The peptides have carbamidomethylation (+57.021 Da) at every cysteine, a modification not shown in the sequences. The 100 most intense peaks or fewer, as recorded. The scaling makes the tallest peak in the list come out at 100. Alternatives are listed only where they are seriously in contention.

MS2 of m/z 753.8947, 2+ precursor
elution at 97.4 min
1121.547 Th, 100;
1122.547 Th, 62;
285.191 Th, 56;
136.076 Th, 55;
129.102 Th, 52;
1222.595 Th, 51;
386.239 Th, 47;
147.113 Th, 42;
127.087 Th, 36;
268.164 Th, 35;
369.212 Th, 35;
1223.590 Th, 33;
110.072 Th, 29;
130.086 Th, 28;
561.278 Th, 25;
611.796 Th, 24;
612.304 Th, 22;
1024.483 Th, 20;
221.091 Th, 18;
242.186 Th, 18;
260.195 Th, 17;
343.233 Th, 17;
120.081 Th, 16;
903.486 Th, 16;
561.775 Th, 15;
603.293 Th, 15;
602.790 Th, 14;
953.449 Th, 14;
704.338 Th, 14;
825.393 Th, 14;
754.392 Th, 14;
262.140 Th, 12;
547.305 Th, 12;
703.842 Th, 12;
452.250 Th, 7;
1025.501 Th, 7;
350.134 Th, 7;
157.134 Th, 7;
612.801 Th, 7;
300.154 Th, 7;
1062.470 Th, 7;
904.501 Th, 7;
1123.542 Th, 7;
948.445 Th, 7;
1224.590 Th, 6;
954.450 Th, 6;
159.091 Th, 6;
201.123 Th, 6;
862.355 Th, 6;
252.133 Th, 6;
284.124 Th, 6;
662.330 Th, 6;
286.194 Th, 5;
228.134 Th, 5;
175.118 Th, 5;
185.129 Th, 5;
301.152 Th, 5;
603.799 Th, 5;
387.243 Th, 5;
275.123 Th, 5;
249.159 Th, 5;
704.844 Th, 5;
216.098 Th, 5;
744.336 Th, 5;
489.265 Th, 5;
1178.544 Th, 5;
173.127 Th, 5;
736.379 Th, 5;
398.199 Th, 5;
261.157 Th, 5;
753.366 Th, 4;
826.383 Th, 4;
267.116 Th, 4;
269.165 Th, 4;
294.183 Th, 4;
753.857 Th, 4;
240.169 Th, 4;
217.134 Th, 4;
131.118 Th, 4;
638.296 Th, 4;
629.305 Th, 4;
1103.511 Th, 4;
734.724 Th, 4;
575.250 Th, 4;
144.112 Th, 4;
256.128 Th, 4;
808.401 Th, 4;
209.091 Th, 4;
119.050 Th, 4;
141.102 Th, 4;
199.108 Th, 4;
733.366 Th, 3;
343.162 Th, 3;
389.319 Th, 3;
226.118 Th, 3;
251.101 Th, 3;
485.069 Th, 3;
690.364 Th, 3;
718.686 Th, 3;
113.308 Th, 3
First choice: [+43.0058]-LKTPAQYDASELK
Assignment confidence: high, 99%
Chemical formula: C66H107N17O23 | Share of listed intensity explained: 65% | Bonds covered: 9 of 12 | Neutral mass: 1505.775 Da | Residues whose order the peaks leave open: L1-K2, A9-E11
Interpreted peaks:
ion	m/z
a1	129.10
y1-NH3	130.09
Y immonium	136.08
y1	147.11
int. TP	199.11
y2-H2O	242.19
y2	260.20
b2-NH3	268.16
b2-NH3 isotope	269.17
b2	285.19
b2 isotope	286.19
int. YDA	350.13
b3-NH3	369.21
b3	386.24
b3 isotope	387.24
int. TPAQ	398.20
y5	547.31
y10++	561.28
y10++ isotope	561.78
y11-H2O++	602.79
y11-NH3++	603.29
y11-NH3++ isotope	603.80
y11++	611.80
y6	662.33
y7	825.39
y8	953.45
y8 isotope	954.45
y9	1024.48
y10-H2O	1103.51
y10	1121.55
y10 isotope	1122.55
y10 2nd isotope	1123.54
y11	1222.60
y11 isotope	1223.59
y11 2nd isotope	1224.59

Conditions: Organism: Homo sapiens. The sample: strain: LoVo. Precursors were fragmented using HCD.